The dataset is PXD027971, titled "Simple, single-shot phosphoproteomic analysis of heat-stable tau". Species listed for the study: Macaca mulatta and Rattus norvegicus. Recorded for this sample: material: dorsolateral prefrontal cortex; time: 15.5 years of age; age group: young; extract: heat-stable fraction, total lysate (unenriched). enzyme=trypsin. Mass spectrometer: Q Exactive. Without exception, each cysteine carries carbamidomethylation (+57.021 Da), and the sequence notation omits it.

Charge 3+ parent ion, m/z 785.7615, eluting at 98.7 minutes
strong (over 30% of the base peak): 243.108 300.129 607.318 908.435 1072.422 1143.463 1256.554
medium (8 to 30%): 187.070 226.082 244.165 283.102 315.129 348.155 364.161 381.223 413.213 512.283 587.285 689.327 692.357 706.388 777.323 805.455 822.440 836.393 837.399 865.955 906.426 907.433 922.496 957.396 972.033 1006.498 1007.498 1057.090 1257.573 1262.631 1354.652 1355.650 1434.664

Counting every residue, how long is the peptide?
Residues: 22.

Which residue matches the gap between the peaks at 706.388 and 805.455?
A difference of 99.067 is observed; it matches valine (V), residue mass 99.068.

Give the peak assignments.
607.318 (y5) | 243.108 (b2) | 300.129 (b3) | 805.455 (y7) | 413.213 (b4) | 922.496 (y17 2+) | 706.388 (y6) | 244.165 (y2) | 226.082 (b2-NH3) | 364.161 (int PEH) | 972.033 (y18 2+) | 865.955 (y16 2+) | 1057.090 (y20 2+) | 381.223 (y3) | 1262.631 (y11) | 512.283 (b5) | 283.102 (b3-NH3) | 822.440 (y15 2+)

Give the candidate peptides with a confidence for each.
#1 NQGLVISGPVKDQDVVVPEHPK (confident)

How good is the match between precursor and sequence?
Theoretical m/z = 785.7604, thus error = +1.4 ppm.

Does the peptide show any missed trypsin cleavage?
1 in total, after K11.

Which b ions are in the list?
b2, b3, b4 and b5.

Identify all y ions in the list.
y2, y3, y5, y6, y7, y11, y15, y16, y17, y18 and y20.